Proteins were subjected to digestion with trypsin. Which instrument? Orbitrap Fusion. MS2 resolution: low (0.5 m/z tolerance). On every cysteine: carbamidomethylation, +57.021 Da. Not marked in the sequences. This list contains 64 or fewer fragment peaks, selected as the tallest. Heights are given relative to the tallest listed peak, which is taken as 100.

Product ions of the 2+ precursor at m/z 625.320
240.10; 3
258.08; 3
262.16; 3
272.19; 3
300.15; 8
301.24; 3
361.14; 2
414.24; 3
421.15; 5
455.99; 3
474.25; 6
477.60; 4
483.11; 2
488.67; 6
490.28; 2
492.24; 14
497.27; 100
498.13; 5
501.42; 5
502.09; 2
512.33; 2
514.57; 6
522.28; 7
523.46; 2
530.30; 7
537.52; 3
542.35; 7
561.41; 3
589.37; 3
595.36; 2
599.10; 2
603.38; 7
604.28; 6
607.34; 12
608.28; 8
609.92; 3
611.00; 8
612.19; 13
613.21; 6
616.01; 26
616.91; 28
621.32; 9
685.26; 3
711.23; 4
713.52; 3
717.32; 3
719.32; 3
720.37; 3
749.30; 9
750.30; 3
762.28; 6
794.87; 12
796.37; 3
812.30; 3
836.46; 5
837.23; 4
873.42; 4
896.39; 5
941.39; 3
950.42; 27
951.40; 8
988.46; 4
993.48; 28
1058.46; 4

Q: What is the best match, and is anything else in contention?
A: LWNSQPYVSR
ID confidence: 99%

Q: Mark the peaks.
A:
262.16,y2
272.19,a2
300.15,b2
361.14,y3
414.24,b3
483.11,b4-18
603.38,y5-18
612.19,b5-17
613.21,b5-17 13C
616.01,prec-18^2+
621.32,y5
749.30,y6
750.30,y6 13C
836.46,y7
950.42,y8
951.40,y8 13C
988.46,b8
1058.46,b9-17

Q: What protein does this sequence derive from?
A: Uncharacterized protein (KP509_08G009100, A0A8T2UA74), residues 85 to 94.

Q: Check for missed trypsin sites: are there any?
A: Zero missed sites.